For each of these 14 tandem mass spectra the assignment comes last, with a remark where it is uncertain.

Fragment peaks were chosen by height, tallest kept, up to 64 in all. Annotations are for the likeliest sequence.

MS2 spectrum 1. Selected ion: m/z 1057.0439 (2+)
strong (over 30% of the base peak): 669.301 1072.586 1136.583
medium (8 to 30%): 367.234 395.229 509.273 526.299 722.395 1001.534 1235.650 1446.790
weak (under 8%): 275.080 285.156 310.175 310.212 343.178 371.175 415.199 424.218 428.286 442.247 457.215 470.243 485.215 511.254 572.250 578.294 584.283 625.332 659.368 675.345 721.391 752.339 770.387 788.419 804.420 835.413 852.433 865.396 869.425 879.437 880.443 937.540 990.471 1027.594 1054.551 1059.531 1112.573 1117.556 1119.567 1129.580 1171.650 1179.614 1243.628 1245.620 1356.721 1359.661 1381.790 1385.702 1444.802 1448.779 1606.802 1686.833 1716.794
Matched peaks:
* 285.156 = int(GIN)
* 310.175 = y2
* 310.212 = int(PIV)
* 367.234 = a4
* 371.175 = int(C(+57.02)PI)
* 395.229 = b4
* 415.199 = int(P(+15.99)GIM)
* 424.218 = y3
* 470.243 = int(C(+57.02)PIV)
* 485.215 = int(INC(+57.02)P)
* 509.273 = b5
* 511.254 = y4
* 669.301 = b6
* 721.391 = y6
* 835.413 = y7-NH3
* 852.433 = y7
* 879.437 = b8
* 1001.534 = y18++
* 1117.556 = y10-H2O
* 1243.628 = b12-H2O
* 1444.802 = y13
Hits:
1. Q(-17.03)IGINC(+57.02)PIVP(+15.99)GIMPISNYK [unlikely, 30%]
2. QIGIN(-17.03)C(+57.02)PIVPGIM(+15.99)PISNYK [unlikely, 10%]
3. Q(-17.03)IGINC(+57.02)PIVPGIM(+15.99)PISNYK [unlikely, 10%]
The site of the modification is ambiguous.

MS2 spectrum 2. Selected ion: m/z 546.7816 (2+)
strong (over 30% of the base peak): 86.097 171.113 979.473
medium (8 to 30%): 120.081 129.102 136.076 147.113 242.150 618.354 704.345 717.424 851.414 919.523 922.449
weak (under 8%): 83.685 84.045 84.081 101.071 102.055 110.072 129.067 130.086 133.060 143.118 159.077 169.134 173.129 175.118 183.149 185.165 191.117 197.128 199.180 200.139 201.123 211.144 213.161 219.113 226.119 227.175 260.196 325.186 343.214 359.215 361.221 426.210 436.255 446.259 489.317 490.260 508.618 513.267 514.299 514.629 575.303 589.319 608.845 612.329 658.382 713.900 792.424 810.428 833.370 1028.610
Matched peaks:
* 84.045 = Imm-E-H2O
* 84.081 = Imm-K-NH3
* 86.097 = Imm-L/I
* 101.071 = int(GA-CO)
* 102.055 = Imm-E
* 120.081 = Imm-F
* 129.067 = int(GA)
* 129.102 = y1-H2O
* 130.086 = y1-NH3
* 143.118 = a2
* 147.113 = y1
* 171.113 = b2
* 191.117 = int(AF-CO)
* 219.113 = int(AF)
* 242.150 = b3
* 260.196 = y2
* 426.210 = y6++
* 446.259 = y3
* 575.303 = y4
* 704.345 = y5
* 833.370 = b7
* 851.414 = y6
* 922.449 = y7
* 979.473 = y8
Hits:
1. IGAFEEE(+57.02)LK [likely, 70%]

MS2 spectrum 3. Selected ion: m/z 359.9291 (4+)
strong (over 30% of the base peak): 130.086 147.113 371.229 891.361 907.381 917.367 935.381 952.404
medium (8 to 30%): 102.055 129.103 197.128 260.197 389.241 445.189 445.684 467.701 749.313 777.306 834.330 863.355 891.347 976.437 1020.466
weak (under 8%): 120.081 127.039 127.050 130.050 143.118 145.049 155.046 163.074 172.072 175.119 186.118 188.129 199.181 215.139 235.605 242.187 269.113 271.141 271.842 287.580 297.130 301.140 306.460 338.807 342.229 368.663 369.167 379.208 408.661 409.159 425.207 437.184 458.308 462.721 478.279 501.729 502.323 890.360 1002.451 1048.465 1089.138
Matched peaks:
* 102.055 = Imm-E
* 129.103 = y1-H2O
* 130.086 = y1-NH3
* 147.113 = y1
* 155.046 = b2-NH3
* 172.072 = b2
* 186.118 = y3-H2O++
* 242.187 = y2-H2O
* 260.197 = y2
* 271.141 = b3
* 371.229 = y3-H2O
* 389.241 = y3
* 462.721 = y8++
* 502.323 = y4
* 749.313 = a7
* 777.306 = b7
* 834.330 = b8
* 907.381 = a9
* 917.367 = b9-H2O
* 935.381 = b9
* 1020.466 = a10
* 1048.465 = b10
Hits:
1. GNVLEPEGTIEIK plus a calcium ion in place of two protons (+37.947 Da), site not determined [probable, 90%]

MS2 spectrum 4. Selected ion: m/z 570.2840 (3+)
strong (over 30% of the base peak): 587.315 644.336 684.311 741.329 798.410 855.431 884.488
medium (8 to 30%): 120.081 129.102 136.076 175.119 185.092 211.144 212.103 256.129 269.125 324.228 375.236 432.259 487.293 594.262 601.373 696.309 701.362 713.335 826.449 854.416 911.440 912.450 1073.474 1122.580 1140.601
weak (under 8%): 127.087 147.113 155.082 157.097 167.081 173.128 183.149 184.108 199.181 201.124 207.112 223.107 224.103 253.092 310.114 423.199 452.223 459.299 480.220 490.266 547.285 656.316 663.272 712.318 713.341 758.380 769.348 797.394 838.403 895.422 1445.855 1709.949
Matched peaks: -
Hits: not identified

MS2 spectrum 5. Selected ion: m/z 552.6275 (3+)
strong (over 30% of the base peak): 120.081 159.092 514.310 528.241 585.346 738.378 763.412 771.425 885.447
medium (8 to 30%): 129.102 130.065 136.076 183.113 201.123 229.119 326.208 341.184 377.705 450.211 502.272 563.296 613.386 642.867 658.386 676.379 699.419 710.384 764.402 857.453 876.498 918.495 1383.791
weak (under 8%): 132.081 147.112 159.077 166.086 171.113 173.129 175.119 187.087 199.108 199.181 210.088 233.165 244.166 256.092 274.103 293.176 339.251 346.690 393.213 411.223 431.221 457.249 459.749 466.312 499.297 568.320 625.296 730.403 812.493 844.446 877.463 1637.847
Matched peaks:
* 120.081 = Imm-F
* 129.102 = y1-H2O
* 147.112 = y1
* 159.092 = Imm-W
* 244.166 = y2
* 293.176 = y5++
* 377.705 = y6-NH3++
* 459.749 = y7++
* 466.312 = int(VRPI)
* 514.310 = y4
* 528.241 = b4
* 568.320 = y5-NH3
* 585.346 = y5
* 625.296 = b5
* 642.867 = y10++
* 710.384 = a6
* 738.378 = b6
* 771.425 = y6
* 857.453 = a7
* 885.447 = b7
* 918.495 = y7
* 1383.791 = y11
Hits:
1. (+27.99)-EDVRPIFWANRPK [likely, 80%]

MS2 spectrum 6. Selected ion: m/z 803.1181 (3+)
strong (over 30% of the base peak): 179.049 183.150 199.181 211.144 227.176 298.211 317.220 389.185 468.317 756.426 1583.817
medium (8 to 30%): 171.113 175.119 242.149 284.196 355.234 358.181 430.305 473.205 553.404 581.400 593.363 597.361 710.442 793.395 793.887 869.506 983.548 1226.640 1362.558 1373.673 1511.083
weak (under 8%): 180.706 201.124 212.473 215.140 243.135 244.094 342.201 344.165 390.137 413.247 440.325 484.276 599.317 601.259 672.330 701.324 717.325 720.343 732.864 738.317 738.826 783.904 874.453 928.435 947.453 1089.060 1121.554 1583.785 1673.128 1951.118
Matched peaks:
* 171.113 = int(LG)
* 183.150 = int(PL-CO)
* 199.181 = a2
* 211.144 = int(PL)
* 215.140 = int(LE-CO)
* 227.176 = b2
* 242.149 = int(ALG)
* 243.135 = int(LE)
* 244.094 = int(DQ)
* 284.196 = int(LGI)
* 298.211 = b3
* 317.220 = y3
* 355.234 = int(LALG)
* 358.181 = int(PLM(+15.99))
* 430.305 = y4
* 440.325 = a5
* 468.317 = b5
* 473.205 = int(PLM(+15.99)D)
* 553.404 = a6
* 581.400 = b6
* 593.363 = y5
* 756.426 = y6
* 783.904 = y13-NH3++
* 869.506 = y7
* 983.548 = y8
* 1226.640 = y10
* 1373.673 = y11
* 1583.817 = y13
Hits:
1. LLALGILEPLM(+15.99)DQNLYYIGLK as its M+1 isotope [confident, 98%]
Elemental formula: C113H184N24O31S
Matched intensity: 63%
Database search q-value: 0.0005

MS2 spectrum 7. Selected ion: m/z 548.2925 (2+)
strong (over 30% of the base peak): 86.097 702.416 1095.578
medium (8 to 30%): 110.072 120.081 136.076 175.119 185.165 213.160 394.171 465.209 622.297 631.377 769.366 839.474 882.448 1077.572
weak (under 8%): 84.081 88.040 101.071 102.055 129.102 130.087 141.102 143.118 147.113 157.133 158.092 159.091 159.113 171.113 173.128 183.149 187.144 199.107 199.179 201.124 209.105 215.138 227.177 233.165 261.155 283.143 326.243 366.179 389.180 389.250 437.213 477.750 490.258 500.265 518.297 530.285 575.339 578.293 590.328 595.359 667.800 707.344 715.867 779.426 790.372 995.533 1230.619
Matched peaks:
* 86.097 = Imm-L/I
* 88.040 = Imm-D
* 102.055 = Imm-E
* 110.072 = Imm-H
* 158.092 = y1-NH3
* 175.119 = y1
* 187.144 = int(TI-CO)
* 209.105 = int(HA)
* 215.138 = int(TI)
* 366.179 = a3
* 389.250 = y3
* 394.171 = b3
* 437.213 = a4
* 465.209 = b4
* 477.750 = y8++
* 518.297 = y4
* 578.293 = b5
* 631.377 = y5
* 702.416 = y6
* 707.344 = b6
* 790.372 = b7-H2O
* 839.474 = y7
* 1095.578 = prec
Hits:
1. (+27.99)-IDHALETIR [probable, 85%]
Elemental formula: C47H78N14O16
Matched intensity: 61%
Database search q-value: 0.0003

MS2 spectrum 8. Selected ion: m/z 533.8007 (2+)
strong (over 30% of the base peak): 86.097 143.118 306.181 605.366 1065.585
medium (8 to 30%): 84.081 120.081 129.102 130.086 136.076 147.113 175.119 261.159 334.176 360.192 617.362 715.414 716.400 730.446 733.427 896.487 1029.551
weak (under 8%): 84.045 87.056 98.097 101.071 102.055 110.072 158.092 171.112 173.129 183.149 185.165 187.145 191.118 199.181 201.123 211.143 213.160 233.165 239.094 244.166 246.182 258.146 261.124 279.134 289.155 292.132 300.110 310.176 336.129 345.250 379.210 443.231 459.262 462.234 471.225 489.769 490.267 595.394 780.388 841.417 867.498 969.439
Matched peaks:
* 84.045 = Imm-Q-NH3
* 84.081 = Imm-K-NH3
* 86.097 = Imm-L/I
* 101.071 = Imm-Q
* 129.102 = y1-H2O
* 130.086 = y1-NH3
* 136.076 = Imm-Y
* 143.118 = a1
* 147.113 = y1
* 171.112 = b1
* 246.182 = y2
* 261.124 = int(PY)
* 306.181 = a2
* 334.176 = b2
* 345.250 = y3
* 360.192 = int(PYV)
* 459.262 = int(PYVV)
* 462.234 = b3
* 605.366 = y5
* 716.400 = y6-NH3
* 733.427 = y6
* 896.487 = y7
Hits:
1. (+57.02)-LYQPYVVK [probable, 85%]
Elemental formula: C52H79N11O13
Matched intensity: 60%
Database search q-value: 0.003

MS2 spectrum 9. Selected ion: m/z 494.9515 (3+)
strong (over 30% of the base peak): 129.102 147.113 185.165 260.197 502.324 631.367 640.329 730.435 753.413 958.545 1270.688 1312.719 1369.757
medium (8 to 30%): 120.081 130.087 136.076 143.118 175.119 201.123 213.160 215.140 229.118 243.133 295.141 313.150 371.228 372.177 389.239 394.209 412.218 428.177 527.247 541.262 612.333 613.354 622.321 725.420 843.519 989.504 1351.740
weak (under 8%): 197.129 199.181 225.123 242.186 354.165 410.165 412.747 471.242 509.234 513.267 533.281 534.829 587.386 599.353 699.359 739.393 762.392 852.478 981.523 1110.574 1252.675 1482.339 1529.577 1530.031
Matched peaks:
* 129.102 = y1-H2O
* 130.087 = y1-NH3
* 147.113 = y1
* 185.165 = a2
* 201.123 = int(DI-CO)
* 213.160 = b2
* 215.140 = int(EL-CO)
* 225.123 = int(EL-H2O)
* 229.118 = int(DI)
* 242.186 = y2-H2O
* 243.133 = int(EL)
* 260.197 = y2
* 295.141 = int(D(-18.01)SK-H2O)
* 313.150 = int(D(-18.01)SK)
* 354.165 = int(ELE-H2O)
* 371.228 = y3-H2O
* 372.177 = int(ELE)
* 389.239 = y3
* 412.218 = int(VD(-18.01)SK)
* 428.177 = int(D(-18.01)SKD)
* 471.242 = int(VELE)
* 502.324 = y4
* 612.333 = b11++
* 613.354 = y5-H2O
* 622.321 = b6-H2O
* 631.367 = y5
* 640.329 = b6
* 725.420 = a7
* 730.435 = y6
* 753.413 = b7
* 843.519 = y7
* 852.478 = b8
* 958.545 = y8
* 981.523 = b9
* 1252.675 = y11-H2O
* 1270.688 = y11
* 1351.740 = y12-H2O
* 1369.757 = y12
Hits:
1. LVD(-18.01)SKDIVELELK [likely, 75%]
2. LVDS(-18.01)KDIVELELK [unlikely, 10%]
3. LVDSKD(-18.01)IVELELK [unlikely, 5%]
The site of the modification is ambiguous.

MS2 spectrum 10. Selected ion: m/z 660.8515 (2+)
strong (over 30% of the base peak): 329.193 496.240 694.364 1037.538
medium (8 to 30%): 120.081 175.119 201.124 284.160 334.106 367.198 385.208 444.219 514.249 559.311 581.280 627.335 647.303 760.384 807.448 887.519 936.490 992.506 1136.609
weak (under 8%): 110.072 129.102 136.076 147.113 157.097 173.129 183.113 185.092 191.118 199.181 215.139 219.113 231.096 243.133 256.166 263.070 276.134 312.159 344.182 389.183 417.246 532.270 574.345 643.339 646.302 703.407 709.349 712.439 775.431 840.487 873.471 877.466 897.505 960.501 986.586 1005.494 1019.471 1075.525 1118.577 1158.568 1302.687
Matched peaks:
* 110.072 = Imm-H
* 157.097 = a2
* 173.129 = int(VT-CO)
* 175.119 = y1
* 183.113 = int(VT-H2O)
* 185.092 = b2
* 201.124 = int(VT)
* 215.139 = int(EI-CO)
* 231.096 = int(TE)
* 243.133 = int(EI)
* 256.166 = a3
* 284.160 = b3
* 329.193 = y3
* 344.182 = int(TEI)
* 367.198 = b4-H2O
* 385.208 = b4
* 444.219 = y4
* 496.240 = b5-H2O
* 514.249 = b5
* 581.280 = y5
* 627.335 = b6
* 694.364 = y6
* 807.448 = y7
* 936.490 = y8
* 992.506 = b9
* 1037.538 = y9
* 1136.609 = y10
Hits:
1. (+27.99)-GVVTEIIHDPGR [probable, 90%]
Elemental formula: C57H93N17O19
Matched intensity: 70%
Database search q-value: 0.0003

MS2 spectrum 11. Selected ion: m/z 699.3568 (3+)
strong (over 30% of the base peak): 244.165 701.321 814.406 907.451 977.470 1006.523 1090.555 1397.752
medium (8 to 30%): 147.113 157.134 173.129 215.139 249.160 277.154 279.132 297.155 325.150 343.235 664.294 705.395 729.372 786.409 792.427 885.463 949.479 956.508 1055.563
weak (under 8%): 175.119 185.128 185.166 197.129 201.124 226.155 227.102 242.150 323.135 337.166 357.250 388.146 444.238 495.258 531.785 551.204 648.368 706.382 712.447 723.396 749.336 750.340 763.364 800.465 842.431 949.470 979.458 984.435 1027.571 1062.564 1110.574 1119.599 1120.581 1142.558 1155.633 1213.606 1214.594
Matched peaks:
* 147.113 = y1
* 226.155 = y2-H2O
* 244.165 = y2
* 249.160 = int(IY-CO)
* 277.154 = int(IY)
* 357.250 = y3
* 444.238 = b3
* 495.258 = y10-NH3++
* 648.368 = y6
* 701.321 = b5
* 705.395 = y7
* 786.409 = a6
* 792.427 = y8
* 814.406 = b6
* 907.451 = y9
* 949.479 = a7
* 977.470 = b7
* 1006.523 = y10
* 1062.564 = a8
* 1090.555 = b8
* 1119.599 = y11
Hits:
1. C(+57.02)R(+14.02)LPC(+57.02)IYLVDSGGAYLPK [probable, 90%]
Elemental formula: C94H150N24O26S2
Matched intensity: 58%
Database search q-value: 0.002

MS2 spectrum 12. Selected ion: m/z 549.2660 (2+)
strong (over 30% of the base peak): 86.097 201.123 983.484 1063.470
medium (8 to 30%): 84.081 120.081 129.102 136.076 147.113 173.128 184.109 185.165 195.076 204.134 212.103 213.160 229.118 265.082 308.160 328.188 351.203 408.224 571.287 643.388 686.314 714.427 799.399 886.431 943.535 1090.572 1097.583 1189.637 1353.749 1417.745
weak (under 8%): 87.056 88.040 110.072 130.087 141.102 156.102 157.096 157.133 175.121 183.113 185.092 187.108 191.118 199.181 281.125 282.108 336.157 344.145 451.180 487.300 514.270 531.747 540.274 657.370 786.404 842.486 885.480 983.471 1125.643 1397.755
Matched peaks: -
Hits: unassigned

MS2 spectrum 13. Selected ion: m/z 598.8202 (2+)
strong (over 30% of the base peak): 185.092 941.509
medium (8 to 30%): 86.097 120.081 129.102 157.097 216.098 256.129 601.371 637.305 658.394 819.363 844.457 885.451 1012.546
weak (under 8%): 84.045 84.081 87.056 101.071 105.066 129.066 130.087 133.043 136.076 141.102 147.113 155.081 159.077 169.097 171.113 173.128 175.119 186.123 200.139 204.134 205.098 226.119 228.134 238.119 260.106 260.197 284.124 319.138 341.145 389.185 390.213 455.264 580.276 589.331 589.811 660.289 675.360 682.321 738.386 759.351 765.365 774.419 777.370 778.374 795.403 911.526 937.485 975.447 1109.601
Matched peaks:
* 84.081 = Imm-K-NH3
* 86.097 = Imm-L/I
* 120.081 = Imm-F
* 129.102 = y1-H2O
* 130.087 = y1-NH3
* 141.102 = int(PA-CO)
* 147.113 = y1
* 155.081 = int(PG)
* 157.097 = a2
* 169.097 = int(PA)
* 185.092 = b2
* 226.119 = int(APG)
* 228.134 = a3
* 238.119 = b3-H2O
* 256.129 = b3
* 260.197 = y2
* 284.124 = int(E(+57.02)P)
* 341.145 = int(PGE(+57.02))
* 455.264 = int(PPFI)
* 589.811 = prec-H2O++
* 601.371 = y5
* 682.321 = int(PGE(+57.02)PPF)
* 844.457 = y7
* 941.509 = y8
* 1012.546 = y9
* 1109.601 = y10
Hits:
1. SPAPGE(+57.02)PPFIK [likely, 65%]

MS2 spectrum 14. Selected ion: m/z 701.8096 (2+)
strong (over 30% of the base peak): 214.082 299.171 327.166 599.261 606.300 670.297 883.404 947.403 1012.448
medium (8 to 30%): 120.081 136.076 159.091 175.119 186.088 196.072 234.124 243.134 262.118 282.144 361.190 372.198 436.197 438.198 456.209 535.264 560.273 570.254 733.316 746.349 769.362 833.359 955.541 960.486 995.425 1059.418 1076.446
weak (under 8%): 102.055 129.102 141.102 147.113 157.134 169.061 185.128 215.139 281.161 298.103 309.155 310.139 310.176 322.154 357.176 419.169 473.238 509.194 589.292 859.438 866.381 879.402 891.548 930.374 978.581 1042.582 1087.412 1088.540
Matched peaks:
* 102.055 = Imm-E
* 136.076 = Imm-Y
* 157.134 = int(AL-CO)
* 175.119 = y1
* 185.128 = int(AL)
* 186.088 = a2
* 196.072 = b2-H2O
* 214.082 = b2
* 215.139 = int(LE-CO)
* 243.134 = int(LE)
* 299.171 = a3
* 309.155 = b3-H2O
* 310.139 = b3-NH3
* 322.154 = y2
* 327.166 = b3
* 357.176 = int(LEN)
* 372.198 = y3-CH4SO
* 419.169 = y3-NH3
* 436.197 = y3
* 438.198 = b4-H2O
* 456.209 = b4
* 535.264 = y4-CH4SO
* 570.254 = b5
* 599.261 = y4
* 606.300 = y5-CH4SO
* 670.297 = y5
* 733.316 = b6
* 769.362 = y6-CH4SO
* 833.359 = y6
* 883.404 = y7-CH4SO
* 930.374 = y7-NH3
* 947.403 = y7
* 1012.448 = y8-CH4SO
* 1059.418 = y8-NH3
* 1076.446 = y8
Hits:
1. (+27.99)-NALENYAYNM(+15.99)R [probable, 85%]
Elemental formula: C59H87N17O21S
Matched intensity: 77%
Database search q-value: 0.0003

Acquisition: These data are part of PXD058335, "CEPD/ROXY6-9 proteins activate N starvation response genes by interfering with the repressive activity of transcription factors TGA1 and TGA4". Species of origin: Arabidopsis thaliana. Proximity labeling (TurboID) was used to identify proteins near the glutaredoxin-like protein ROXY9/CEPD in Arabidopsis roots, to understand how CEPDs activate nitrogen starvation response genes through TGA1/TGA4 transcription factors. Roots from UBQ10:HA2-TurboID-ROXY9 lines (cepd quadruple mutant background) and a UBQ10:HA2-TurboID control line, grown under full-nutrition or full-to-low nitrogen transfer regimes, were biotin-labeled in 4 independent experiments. Digestion protease: trypsin. Run on Q Exactive HF. Where isotope peaks gave a fragment's charge, it was converted to its singly charged m/z.